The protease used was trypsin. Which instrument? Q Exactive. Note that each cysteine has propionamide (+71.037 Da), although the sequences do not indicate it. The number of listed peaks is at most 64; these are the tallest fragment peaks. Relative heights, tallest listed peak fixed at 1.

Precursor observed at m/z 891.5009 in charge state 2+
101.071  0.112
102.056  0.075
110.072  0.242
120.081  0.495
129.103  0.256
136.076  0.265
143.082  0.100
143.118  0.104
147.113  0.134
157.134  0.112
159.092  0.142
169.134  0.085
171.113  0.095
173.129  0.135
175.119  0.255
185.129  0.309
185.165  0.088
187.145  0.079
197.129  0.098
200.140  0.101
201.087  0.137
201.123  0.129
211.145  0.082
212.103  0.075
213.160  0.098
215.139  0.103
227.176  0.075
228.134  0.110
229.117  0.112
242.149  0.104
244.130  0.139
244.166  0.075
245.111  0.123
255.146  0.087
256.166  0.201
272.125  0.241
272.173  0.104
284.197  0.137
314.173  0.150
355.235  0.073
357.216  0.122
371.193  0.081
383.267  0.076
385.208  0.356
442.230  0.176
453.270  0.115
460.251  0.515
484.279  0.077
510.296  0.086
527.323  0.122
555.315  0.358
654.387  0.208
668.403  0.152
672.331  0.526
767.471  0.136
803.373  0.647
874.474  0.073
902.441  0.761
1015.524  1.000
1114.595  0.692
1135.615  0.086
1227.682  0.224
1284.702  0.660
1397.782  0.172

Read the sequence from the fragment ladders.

The neutral mass of the precursor (m/z 891.5009, 2+) is 1780.987 Da.

y fragments, read from the C-terminus, starting with one water and one proton (19.018):
y1 175.119: +156.101 = R
y2 272.173: +97.054 = P
y4 460.251: +188.078 = a gap that may be G + M, or S + T (this step gives no order)
y6 672.331: +212.080 = a gap that may be D + P (this step gives no order)
y7 803.373: +131.042 = M
y8 902.441: +99.068 = V
y9 1015.524: +113.083 = L/I
y10 1114.595: +99.071 = V
y11 1227.682: +113.087 = L/I
y12 1284.702: +57.020 = G
y13 1397.782: +113.080 = L/I
MH+ exceeds the last y ion by 384.21, corresponding to a stretch that the mass alone does not identify

b ladder (N-terminus first), start = proton (1.007):
b2 185.129: +184.122 = a gap that may be A + L/I (this step gives no order)
b3 256.166: +71.037 = A
b4 385.208: +129.042 = E
b6 555.315: +170.107 = a gap that may be A + V, or G + L/I (this step gives no order)
b7 668.403: +113.088 = L/I
b8 767.471: +99.068 = V

Partial sequence: [gap 184.122]AELGLVLVM[gap 212.080][gap 188.078]PR. L stands for leucine or isoleucine, which have the same mass.

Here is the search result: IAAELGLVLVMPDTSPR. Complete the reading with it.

- IA: calculated 184.121, observed 184.122
- PD: calculated 212.080, observed 212.080
- TS: calculated 188.080, observed 188.078
Whole peptide: calculated 1780.976 Da, measured 1780.987.

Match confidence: 99%
Peak assignments:
- y1, 175.12
- y2, 272.17
- y4, 460.25
- y6, 672.33
- y7, 803.37
- y8, 902.44
- y9, 1015.52
- y10, 1114.60
- y11, 1227.68
- y12, 1284.70
- y13, 1397.78
- b2, 185.13
- b3, 256.17
- b4, 385.21
- b6, 555.32
- b7, 668.40
- b8, 767.47
- y2-NH3, 255.15
- a2, 157.13
- a4, 357.22
- a6, 527.32
- internal-AA, 143.08
- internal-LG-CO, 143.12
- internal-LG, 171.11
- internal-LV-CO, 185.17
- internal-AE, 201.09
- internal-LV, 213.16
- internal-AAE, 272.13
- internal-LGL, 284.20
- internal-AEL, 314.17
- internal-AELG, 371.19
- internal-LGLV, 383.27
- imm. E, 102.06